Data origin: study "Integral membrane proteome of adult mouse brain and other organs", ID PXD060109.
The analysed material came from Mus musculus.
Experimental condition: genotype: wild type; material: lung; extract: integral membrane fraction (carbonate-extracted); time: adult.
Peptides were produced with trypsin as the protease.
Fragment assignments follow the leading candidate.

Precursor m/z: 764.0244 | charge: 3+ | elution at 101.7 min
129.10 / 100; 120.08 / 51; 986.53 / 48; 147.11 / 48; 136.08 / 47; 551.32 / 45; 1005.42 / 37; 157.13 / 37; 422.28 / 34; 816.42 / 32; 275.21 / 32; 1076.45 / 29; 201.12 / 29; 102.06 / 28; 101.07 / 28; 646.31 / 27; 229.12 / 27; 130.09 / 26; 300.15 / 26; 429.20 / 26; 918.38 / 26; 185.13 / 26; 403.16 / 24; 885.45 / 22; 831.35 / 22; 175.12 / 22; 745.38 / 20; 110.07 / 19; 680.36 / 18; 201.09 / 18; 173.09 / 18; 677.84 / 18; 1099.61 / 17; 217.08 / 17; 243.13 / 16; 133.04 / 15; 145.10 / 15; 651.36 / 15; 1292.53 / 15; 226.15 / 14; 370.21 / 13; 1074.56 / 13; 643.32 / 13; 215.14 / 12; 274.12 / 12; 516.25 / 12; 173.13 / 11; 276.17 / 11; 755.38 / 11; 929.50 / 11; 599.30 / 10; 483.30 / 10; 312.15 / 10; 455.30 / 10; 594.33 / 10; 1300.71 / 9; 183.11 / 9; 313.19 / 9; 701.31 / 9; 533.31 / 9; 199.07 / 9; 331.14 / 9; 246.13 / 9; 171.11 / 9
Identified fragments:
147.11,y1 +K
275.21,y2 +K
422.28,y3 +F
551.32,y4 +E
680.36,y5 +E
831.35,y6 +C[+47.9847]
918.38,y7 +S
1005.42,y8 +S
1076.45,y9 +A
1292.53,y11 +SE
185.13,b2 +LA
313.19,b3 +Q
370.21,b4 +G
483.30,b5 +I
643.32,b6 +C[+57.0215]
885.45,b8 +LE
129.10,y1-H2O
130.09,y1-NH3
533.31,y4-H2O
157.13,a2
455.30,a5
331.14,internal GIC[+57.0215]
403.16,internal C[+57.0215]LE
516.25,internal IC[+57.0215]LE
101.07,imm(Q)
102.06,imm(E)
120.08,imm(F)
133.04,imm(C(cam))
Ranked matches:
1) LAQGIC[+57.0215]LELSEASSC[+47.9847]EEFKK (90%)
PTMs: carbamidomethylation on C6 and trioxidation on C15
Chemical formula: C95H156N24O37S2
Calculated mass: 2289.0505 Da
Matched intensity: 54%
Backbone bonds with an ion: 16 of 19
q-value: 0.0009
Source protein: Hematopoietic progenitor cell antigen CD34 (Cd34, Q64314)
Location: 182-201
Species: Mus musculus
Neutral mass: 2289.051 Da